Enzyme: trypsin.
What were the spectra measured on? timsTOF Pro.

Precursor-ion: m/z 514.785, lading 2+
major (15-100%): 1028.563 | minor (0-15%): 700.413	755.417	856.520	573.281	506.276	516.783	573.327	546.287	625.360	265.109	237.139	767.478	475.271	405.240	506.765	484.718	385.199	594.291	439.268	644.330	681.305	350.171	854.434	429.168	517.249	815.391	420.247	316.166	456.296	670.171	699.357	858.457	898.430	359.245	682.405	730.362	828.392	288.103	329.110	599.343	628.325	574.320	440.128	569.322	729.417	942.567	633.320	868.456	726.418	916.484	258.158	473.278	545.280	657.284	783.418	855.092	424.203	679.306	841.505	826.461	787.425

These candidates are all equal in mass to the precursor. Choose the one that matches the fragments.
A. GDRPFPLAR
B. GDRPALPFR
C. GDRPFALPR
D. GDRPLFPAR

A. Count of matched b and y ions: 6 for A, 2 for B, 4 for C and 3 for D.

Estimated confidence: confident, 99%
Peak assignments: y3 359.25, y7-NH3++ 420.25, y4-NH3 439.27, y4 456.30, p-NH3++ 506.28, b5 573.28, y6 700.41, b7 783.42, y7 856.52, p 1028.56